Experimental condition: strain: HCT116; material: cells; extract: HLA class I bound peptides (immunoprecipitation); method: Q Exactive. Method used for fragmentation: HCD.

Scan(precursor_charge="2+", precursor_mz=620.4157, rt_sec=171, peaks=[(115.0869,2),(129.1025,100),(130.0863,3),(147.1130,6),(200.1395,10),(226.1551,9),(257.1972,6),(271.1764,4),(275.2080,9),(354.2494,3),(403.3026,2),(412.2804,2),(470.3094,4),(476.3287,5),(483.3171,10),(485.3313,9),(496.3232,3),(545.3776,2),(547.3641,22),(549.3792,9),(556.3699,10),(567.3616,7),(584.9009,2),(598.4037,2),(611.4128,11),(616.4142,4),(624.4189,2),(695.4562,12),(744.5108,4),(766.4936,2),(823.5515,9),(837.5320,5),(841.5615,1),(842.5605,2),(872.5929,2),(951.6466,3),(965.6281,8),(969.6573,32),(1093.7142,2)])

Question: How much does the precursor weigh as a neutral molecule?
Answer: The value is 1238.817 Da, the product of (m/z − 1.00728) and 2.

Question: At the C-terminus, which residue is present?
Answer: It is lysine (K).

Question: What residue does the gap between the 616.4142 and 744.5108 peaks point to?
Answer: Here the gap is 128.0966, a match for lysine (K) with its residue mass of 128.0950.

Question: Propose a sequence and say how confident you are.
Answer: AAKPKKAAAKKK [99%]

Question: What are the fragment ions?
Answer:
129.1025 → y1-H2O
969.6573 → y9
547.3641 → b11^2
695.4562 → b7
611.4128 → parent-H2O^2
200.1395 → AK internal
483.3171 → b10^2
549.3792 → y10^2
485.3313 → y9^2
275.2080 → y2
226.1551 → KP internal
965.6281 → b10
567.3616 → PKKAAA internal
147.1130 → y1
257.1972 → y2-H2O
837.5320 → b9
616.4142 → y6
744.5108 → y7
271.1764 → b3
496.3232 → b5
354.2494 → KPK internal
130.0863 → y1-NH3
115.0869 → a2
624.4189 → b6
1093.7142 → b11
545.3776 → y5
584.9009 → y11^2
766.4936 → b8
403.3026 → y3